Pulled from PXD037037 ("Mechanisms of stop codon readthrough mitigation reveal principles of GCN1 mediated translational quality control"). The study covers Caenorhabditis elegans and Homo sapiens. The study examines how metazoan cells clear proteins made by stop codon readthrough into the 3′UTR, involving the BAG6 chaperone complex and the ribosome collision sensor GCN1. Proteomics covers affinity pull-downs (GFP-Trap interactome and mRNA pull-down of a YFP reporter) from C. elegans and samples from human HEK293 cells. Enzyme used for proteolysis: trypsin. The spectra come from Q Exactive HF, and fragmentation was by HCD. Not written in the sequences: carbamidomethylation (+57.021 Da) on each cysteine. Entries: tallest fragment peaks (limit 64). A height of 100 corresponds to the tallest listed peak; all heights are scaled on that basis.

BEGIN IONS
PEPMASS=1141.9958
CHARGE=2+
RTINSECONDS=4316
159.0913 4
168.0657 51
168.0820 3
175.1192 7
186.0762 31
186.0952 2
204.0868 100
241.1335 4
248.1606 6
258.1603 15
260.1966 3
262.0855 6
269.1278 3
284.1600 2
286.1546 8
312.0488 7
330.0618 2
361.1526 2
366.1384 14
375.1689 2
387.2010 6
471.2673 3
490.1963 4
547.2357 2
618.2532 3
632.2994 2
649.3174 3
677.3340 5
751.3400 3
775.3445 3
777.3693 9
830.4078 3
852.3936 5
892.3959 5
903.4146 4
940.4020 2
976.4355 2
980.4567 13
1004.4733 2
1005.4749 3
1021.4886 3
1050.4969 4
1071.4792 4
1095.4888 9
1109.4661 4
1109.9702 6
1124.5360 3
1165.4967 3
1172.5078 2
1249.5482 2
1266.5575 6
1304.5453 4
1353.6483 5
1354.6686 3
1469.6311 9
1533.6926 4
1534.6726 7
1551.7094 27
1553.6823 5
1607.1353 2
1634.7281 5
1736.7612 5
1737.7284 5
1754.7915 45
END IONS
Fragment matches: y2 248.1606; y6 649.3174; y8 777.3693; y9 892.3959; y10 1005.4749; y11 1165.4967; y12 1266.5575; b2 286.1546; b3 387.2010; b4 547.2357; b6 775.3445; b8 903.4146; b12 1304.5453; y6-NH3 632.2994; y12-NH3 1249.5482; b11-NH3 1172.5078; a2 258.1603; ox HexNAc-2H2O 168.0657; ox HexNAc-H2O 186.0762; ox HexNAc 204.0868; ox HexHexNAc 366.1384; Y0 1551.7094; Y1 1754.7915; internal TC 262.0855; internal VTC 361.1526; internal TCI 375.1689; internal TCID 490.1963; imm. W 159.0913
ID: WVTCIDGATAN[Glycan:HexNAc2Hex2]DTK via the M+1 peak
Chance of being right: 0.90
Mods: an N-glycan of composition HexNAc2Hex2 on N11
Molecular formula: C93H148N20O44S
Calculated mass: 2280.9679 Da
Backbone bonds with an ion: 7 of 13
Protein match: Uncharacterized protein Y92H12BR.3 (Y92H12BR.3, Q9BPN8)
Protein positions: 168-181
Neutral mass: 2281.977 Da (M+1 peak)